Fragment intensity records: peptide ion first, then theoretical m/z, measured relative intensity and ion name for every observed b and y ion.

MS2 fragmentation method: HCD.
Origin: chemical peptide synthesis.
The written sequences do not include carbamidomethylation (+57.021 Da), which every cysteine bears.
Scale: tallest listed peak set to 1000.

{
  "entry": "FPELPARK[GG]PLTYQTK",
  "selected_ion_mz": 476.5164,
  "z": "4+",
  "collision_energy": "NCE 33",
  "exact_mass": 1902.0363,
  "mz": [147.113,245.128,248.160,320.669,374.171,376.219,425.737,472.937,487.255,527.296,539.282,585.997,624.857,640.330,660.375,682.888,708.902,753.414,765.444,829.965,850.467],
  "intensity": [180,160,390,30,110,170,140,150,70,60,530,200,50,690,70,40,1000,60,350,280,90],
  "ann": ["y1","b2","y2","y5²⁺","b3","y3","y7²⁺","y11³⁺","b4","b8²⁺","y4","y14³⁺","y9²⁺","y5","y10²⁺","b11²⁺","y11²⁺","y6","y12²⁺","y13²⁺","y7"]
}

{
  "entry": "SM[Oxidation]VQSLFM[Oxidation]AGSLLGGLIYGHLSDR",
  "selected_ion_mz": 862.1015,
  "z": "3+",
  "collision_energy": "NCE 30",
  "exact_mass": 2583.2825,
  "mz": [175.119,235.075,290.146,334.143,377.178,424.206,462.202,480.749,490.262,549.234,594.312,627.321,650.854,662.318,684.342,779.423,814.941,847.406,888.459,960.490,961.993,1018.535,1062.051,1073.574,1126.081,1130.595,1175.615,1187.617,1300.701,1413.785,1557.838],
  "intensity": [240,1000,20,310,140,30,140,30,120,50,110,110,110,50,400,150,160,580,160,340,250,30,210,90,100,250,120,800,290,100,120],
  "ann": ["y1","b2","y2","b3","y3","y7²⁺","b4","y8²⁺","y4","b5","y11²⁺","y5","y12²⁺","b6","y6","y15²⁺","y16²⁺","y7","y17²⁺","y8","y18²⁺","y19²⁺","y20²⁺","y9","y21²⁺","y10","y22²⁺","y11","y12","y13","y15"]
}

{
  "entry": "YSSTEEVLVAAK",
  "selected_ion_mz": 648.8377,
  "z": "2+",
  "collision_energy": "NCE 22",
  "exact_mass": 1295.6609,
  "mz": [147.113,218.150,251.103,289.187,338.135,388.255,429.750,439.182,480.274,501.340,523.790,567.306,568.225,600.408,697.268,729.451,796.336,858.493,909.420,959.541,1008.488,1046.573,1079.526,1133.605,1150.563],
  "intensity": [80,110,670,350,40,150,30,50,30,170,160,40,70,160,50,360,40,340,70,340,80,1000,40,300,30],
  "ann": ["y1","y2","b2","y3","b3","y4","y8²⁺","b4","y9²⁺","y5","y10²⁺","y11²⁺","b5","y6","b6","y7","b7","y8","b8","y9","b9","y10","b10","y11","b11"]
}

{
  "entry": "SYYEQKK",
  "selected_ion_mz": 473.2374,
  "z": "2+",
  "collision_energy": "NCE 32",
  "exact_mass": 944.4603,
  "mz": [147.113,251.103,275.208,348.190,403.266,414.166,429.721,532.309,695.372,858.436],
  "intensity": [100,220,120,140,120,20,150,200,1000,50],
  "ann": ["y1","b2","y2","y5²⁺","y3","b3","y6²⁺","y4","y5","y6"]
}

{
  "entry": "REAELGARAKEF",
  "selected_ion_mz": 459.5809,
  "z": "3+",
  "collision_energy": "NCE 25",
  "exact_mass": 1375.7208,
  "mz": [166.086,357.188,442.241,446.256,477.759,486.231,541.807,606.328,778.421],
  "intensity": [458,42,42,417,42,500,792,1000,83],
  "ann": ["y1","b3","b8²⁺","y8²⁺","b9²⁺","b4","b10²⁺","b11²⁺","y7"]
}

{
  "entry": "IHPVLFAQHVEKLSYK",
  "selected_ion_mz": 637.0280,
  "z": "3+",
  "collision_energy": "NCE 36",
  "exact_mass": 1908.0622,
  "mz": [147.113,199.108,251.150,310.176,397.208,502.282,510.292,601.830,636.348,638.387,675.364,731.906,767.430,781.440,829.967,866.498,1003.557,1131.616,1202.653,1349.721],
  "intensity": [270,20,1000,140,170,20,80,30,110,90,140,170,130,30,250,150,190,40,110,110],
  "ann": ["y1","y3²⁺","b2","y2","y3","y8²⁺","y4","y10²⁺","b11²⁺","y5","y11²⁺","y12²⁺","y6","y13²⁺","y14²⁺","y7","y8","y9","y10","y11"]
}

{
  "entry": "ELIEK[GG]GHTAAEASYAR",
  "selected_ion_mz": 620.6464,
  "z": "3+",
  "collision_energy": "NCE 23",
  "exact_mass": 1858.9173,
  "mz": [175.119,243.134,246.156,356.218,409.219,470.230,485.261,496.251,538.760,547.285,567.270,582.804,647.325,682.844,688.339,696.331,727.398,752.861,767.368,809.403,838.405,939.453],
  "intensity": [20,270,10,60,30,30,40,120,30,30,360,20,30,20,380,120,20,720,140,1000,80,50],
  "ann": ["y1","b2","y2","b3","y3","y9²⁺","b4","y4","y10²⁺","b9²⁺","y11²⁺","b10²⁺","b11²⁺","b12²⁺","y12²⁺","y6","b5","y13²⁺","y7","y14²⁺","y8","y9"]
}